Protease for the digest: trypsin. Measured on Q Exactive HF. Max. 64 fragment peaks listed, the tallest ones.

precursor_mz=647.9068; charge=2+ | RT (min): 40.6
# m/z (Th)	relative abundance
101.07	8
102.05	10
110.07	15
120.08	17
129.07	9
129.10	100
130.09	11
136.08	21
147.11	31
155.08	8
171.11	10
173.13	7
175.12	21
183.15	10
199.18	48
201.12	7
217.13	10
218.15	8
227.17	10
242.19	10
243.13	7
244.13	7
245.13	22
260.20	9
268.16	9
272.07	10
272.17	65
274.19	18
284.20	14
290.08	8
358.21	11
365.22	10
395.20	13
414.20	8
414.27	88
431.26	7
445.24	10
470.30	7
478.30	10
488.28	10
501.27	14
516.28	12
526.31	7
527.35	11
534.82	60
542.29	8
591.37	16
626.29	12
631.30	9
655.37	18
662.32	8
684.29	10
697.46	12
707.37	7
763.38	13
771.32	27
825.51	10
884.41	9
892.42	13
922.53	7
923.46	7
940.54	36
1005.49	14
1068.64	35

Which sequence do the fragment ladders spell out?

Since the precursor at m/z 647.9068 has charge 2+, its neutral mass is 1293.799 Da.

y series from the C-terminal end, starting value H2O + H+ (19.018):
y1 147.11: +128.09 = K
y2 260.20: +113.09 = L/I
y4 414.27: +154.07 = a gap consistent with G + P
y5 527.35: +113.08 = L/I
y7 697.46: +170.11 = a gap consistent with A + V, or G + L/I
y8 825.51: +128.05 = Q
y9 940.54: +115.03 = D
y10 1068.64: +128.10 = K
What remains between the final y ion and the whole peptide (MH+)? 226.17 = possibly L/I + L/I

The b-ion series, read from the N-terminus, with a start of 1.007 (one proton):
b2 227.17: +226.16 = possibly L/I + L/I
b4 470.30: +243.13 = a gap consistent with D + K, or R + S
b6 655.37: +185.07 = a gap consistent with A + N, or G + Q

Joining the ladders at b 655.37 and y 697.46: 57.02 = G
Joining the ladders at b 655.37 and y 527.35: 113.09 = L/I

The steps fix [226.16 Da]KDQGLL[154.07 Da]LK, where a mass stands for residues that they leave open. Read L as L or I.

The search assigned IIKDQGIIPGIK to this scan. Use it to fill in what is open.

226.16 Da is II, whose residues add up to 226.168.
154.07 Da is PG, whose residues add up to 154.074.
The peptide's calculated mass is 1293.802 Da.

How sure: 99%
Assigned peaks:
* 129.10 = y1-H2O
* 414.27 = y4
* 534.82 = y10++
* 199.18 = a2
* 940.54 = y9
* 1068.64 = y10
* 147.11 = y1
* 655.37 = b6
* 591.37 = y11++
* 284.20 = internal-GII
* 697.46 = y7
* 130.09 = y1-NH3
* 527.35 = y5
* 227.17 = b2
* 825.51 = y8
* 242.19 = y2-H2O
* 260.20 = y2
* 268.16 = internal-IPG
* 101.07 = immonium Q
* 414.20 = internal-DQGI
* 470.30 = b4
* 922.53 = y9-H2O
* 526.31 = y10-NH3++
Further peaks fit a co-eluting peptide: QWISEKDTALSSSDYGR [z=3] - y1 175.12, y3 395.20, y6 684.29, y7 771.32, y8 884.41